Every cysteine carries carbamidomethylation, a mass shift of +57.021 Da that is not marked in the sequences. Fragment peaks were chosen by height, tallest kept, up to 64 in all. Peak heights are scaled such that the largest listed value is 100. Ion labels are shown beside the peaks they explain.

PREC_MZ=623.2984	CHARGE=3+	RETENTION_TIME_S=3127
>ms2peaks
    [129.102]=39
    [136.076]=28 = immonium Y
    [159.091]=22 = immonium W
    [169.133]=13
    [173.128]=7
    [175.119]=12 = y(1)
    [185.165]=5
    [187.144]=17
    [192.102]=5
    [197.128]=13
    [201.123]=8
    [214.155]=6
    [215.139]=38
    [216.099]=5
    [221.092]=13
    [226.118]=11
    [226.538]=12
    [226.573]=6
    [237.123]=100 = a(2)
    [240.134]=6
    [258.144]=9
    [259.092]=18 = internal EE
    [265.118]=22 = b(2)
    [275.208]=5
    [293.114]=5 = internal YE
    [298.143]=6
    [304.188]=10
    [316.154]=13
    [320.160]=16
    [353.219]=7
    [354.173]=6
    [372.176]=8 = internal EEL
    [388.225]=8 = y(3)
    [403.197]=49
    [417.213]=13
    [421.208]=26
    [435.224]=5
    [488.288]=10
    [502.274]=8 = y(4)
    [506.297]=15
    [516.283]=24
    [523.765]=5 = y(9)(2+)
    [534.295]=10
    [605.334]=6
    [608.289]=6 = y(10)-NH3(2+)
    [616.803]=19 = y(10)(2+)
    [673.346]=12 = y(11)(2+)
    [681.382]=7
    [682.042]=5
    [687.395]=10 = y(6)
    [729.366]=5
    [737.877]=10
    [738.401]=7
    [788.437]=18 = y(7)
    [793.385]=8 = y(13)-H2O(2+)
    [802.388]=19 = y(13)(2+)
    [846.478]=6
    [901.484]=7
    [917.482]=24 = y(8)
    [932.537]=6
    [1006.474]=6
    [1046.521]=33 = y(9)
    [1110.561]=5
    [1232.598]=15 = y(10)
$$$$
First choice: TYEELWEETGKNNVR
Est. probability: 0.99
PTMs: none; Calculated monoisotopic mass: 1866.8748 Da; Precursor mass error: -0.8 ppm; Share of listed intensity explained: 44%; Cleavages seen: 10 of 14; Order not fixed by the main ion series: T1-Y2, G10-K11, N13-V14

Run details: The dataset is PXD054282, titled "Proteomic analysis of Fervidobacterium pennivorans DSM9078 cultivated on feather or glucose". The sample under study is from Fervidobacterium pennivorans DSM 9078. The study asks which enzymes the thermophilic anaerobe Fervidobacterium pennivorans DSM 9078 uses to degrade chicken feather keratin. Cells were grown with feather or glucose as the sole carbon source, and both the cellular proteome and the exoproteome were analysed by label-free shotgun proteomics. Conditions of this sample: strain: DSM 9078; genome: CP003260. Peptides were generated by digestion with trypsin. Instrument used: Orbitrap Exploris 480.